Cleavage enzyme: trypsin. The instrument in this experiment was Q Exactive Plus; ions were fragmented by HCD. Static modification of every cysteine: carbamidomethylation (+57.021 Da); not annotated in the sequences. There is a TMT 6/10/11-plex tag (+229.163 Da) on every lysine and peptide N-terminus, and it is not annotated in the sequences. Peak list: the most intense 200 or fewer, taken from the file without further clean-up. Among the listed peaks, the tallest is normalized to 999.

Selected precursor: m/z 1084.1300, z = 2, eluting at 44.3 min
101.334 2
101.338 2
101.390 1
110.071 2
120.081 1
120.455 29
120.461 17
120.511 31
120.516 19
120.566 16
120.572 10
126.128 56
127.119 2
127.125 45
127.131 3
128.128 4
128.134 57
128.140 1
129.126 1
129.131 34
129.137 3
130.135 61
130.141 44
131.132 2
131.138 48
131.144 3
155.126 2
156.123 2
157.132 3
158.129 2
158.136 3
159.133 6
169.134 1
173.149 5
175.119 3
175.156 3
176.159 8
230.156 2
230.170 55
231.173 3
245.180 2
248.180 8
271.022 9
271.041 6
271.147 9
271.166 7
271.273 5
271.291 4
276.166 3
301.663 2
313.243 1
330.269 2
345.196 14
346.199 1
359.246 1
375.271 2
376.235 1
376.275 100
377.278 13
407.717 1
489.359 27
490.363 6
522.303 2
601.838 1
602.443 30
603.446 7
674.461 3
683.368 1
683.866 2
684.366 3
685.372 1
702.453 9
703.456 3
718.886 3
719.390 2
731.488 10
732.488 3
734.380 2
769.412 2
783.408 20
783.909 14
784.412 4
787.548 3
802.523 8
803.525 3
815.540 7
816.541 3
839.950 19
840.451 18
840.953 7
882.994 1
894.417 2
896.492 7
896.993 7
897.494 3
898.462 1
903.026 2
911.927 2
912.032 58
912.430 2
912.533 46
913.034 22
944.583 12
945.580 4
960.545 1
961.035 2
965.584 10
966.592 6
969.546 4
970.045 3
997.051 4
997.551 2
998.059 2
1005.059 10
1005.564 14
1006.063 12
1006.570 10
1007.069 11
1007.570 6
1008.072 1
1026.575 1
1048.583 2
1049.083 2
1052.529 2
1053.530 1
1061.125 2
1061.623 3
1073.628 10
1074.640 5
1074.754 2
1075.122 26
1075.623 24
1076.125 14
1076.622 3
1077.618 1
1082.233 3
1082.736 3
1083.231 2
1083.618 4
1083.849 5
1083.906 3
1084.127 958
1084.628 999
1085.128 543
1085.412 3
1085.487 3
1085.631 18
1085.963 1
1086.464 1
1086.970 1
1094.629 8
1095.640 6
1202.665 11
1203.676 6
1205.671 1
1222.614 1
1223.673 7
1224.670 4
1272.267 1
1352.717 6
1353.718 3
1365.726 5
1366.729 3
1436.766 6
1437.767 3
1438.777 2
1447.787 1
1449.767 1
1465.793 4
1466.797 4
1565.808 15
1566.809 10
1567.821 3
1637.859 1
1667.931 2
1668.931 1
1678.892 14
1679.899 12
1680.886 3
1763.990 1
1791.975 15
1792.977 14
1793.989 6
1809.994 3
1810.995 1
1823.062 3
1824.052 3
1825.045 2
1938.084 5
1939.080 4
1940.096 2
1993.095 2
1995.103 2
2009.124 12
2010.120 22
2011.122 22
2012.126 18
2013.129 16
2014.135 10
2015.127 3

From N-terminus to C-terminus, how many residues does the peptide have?
12 amino acid residues.

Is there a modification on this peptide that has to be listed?
No modifications to list.

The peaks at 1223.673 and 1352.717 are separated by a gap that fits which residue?
Taking the difference yields 129.044, in agreement with glutamate (E), residue mass 129.043.

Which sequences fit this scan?
DKLEEEYAELIK
Match probability: 99%

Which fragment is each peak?
376.275: y(1) +K
489.359: y(2) +I
602.443: y(3) +L
731.488: y(4) +E
802.523: y(5) +A
965.584: y(6) +Y
1094.629: y(7) +E
1223.673: y(8) +E
1352.717: y(9) +E
1465.793: y(10) +L
1823.062: y(11) +K
912.032: y(11)++
345.196: b(1) +D
702.453: b(2) +K
815.540: b(3) +L
944.583: b(4) +E
1073.628: b(5) +E
1202.665: b(6) +E
601.838: b(6)++
1365.726: b(7) +Y
683.368: b(7)++
1436.766: b(8) +A
718.886: b(8)++
1565.808: b(9) +E
783.408: b(9)++
1678.892: b(10) +L
839.950: b(10)++
1791.975: b(11) +I
896.492: b(11)++
359.246: y(1)-NH3
1205.671: y(8)-H2O
1447.787: y(10)-H2O
903.026: y(11)-H2O++
674.461: a(2)
787.548: a(3)
1763.990: a(11)
1075.122: precursor-H2O++
1084.127: precursor++
230.170: tag ion
126.128: reporter ion
127.119: reporter ion
127.125: reporter ion
127.131: reporter ion
128.128: reporter ion
128.134: reporter ion
128.140: reporter ion
129.126: reporter ion
129.131: reporter ion
129.137: reporter ion
130.135: reporter ion
130.141: reporter ion
131.132: reporter ion
131.138: reporter ion
131.144: reporter ion
231.173: tag ion iso1
346.199: b(1) iso1
377.278: y(1) iso1
490.363: y(2) iso1
603.446: y(3) iso1
683.866: b(7)++ iso1
703.456: b(2) iso1
719.390: b(8)++ iso1
732.488: y(4) iso1
783.909: b(9)++ iso1
784.412: b(9)++ iso2
803.525: y(5) iso1
816.541: b(3) iso1
840.451: b(10)++ iso1
840.953: b(10)++ iso2
896.993: b(11)++ iso1
897.494: b(11)++ iso2
912.533: y(11)++ iso1
913.034: y(11)++ iso2
945.580: b(4) iso1
966.592: y(6) iso1
1074.640: b(5) iso1
1075.623: precursor-H2O++ iso1
1076.125: precursor-H2O++ iso2
1076.622: precursor-H2O++ iso3
1084.628: precursor++ iso1
1085.128: precursor++ iso2
1085.631: precursor++ iso3
1095.640: y(7) iso1
1203.676: b(6) iso1
1224.670: y(8) iso1
1353.718: y(9) iso1
1366.729: b(7) iso1
1437.767: b(8) iso1
1438.777: b(8) iso2
1466.797: y(10) iso1
1566.809: b(9) iso1
1567.821: b(9) iso2
1679.899: b(10) iso1
1792.977: b(11) iso1
1793.989: b(11) iso2
1824.052: y(11) iso1
1825.045: y(11) iso2

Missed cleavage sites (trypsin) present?
1 left uncut: after K2.

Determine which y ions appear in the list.
y1, y2, y3, y4, y5, y6, y7, y8, y9, y10 and y11.

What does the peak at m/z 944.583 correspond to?
m/z 944.583 represents b(4), namely the first 4 residues (DKLE), charge 1+.